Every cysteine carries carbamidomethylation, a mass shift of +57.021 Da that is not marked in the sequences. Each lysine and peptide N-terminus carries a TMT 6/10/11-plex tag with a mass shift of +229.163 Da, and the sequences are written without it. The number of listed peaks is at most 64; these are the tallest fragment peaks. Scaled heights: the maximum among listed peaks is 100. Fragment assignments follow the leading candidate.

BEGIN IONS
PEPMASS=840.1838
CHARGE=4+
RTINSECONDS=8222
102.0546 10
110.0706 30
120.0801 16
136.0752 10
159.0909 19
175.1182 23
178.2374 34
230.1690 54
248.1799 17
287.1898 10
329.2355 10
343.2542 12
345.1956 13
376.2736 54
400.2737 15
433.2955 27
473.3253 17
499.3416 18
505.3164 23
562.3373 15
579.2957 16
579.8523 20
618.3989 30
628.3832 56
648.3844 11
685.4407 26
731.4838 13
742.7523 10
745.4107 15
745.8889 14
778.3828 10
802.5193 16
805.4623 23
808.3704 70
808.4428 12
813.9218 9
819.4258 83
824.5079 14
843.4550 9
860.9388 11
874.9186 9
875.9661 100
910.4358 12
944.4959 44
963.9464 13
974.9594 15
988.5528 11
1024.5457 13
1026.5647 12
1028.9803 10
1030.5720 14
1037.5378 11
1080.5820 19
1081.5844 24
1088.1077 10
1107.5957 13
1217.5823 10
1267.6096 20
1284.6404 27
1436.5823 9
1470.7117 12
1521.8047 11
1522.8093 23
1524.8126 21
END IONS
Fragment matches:
- 376.2736: y1
- 433.2955: y2
- 562.3373: y3
- 579.8523: y8++
- 745.8889: y11++
- 819.4258: y12++
- 875.9661: y13++
- 944.4959: y14++
- 1037.5378: y15++
- 1267.6096: y19++
- 329.2355: b1
- 400.2737: b2
- 499.3416: b3
- 628.3832: b4
- 824.5079: b6
- 1026.5647: b8
- 1284.6404: b10
- 1470.7117: b11
- 860.9388: b13++
- 102.0546: Imm-E
- 110.0706: Imm-H
- 120.0801: Imm-F
- 159.0909: Imm-W
- 230.1690: cleaved tag
Match: VAVEPVSDEEWHLFCGDRVEVLEGK [99%]
Modified residues: only the fixed ones
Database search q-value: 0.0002
Neutral mass: 3356.706 Da
Stretches of unproven order: P5-V6, S7-D8, C15-D17, R18-L22

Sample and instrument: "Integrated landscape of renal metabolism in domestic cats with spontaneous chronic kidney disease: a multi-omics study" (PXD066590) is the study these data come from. Organism of origin: Felis catus. The sample: material: kidney cortex. Digested with trypsin. Instrument: Orbitrap Fusion Lumos.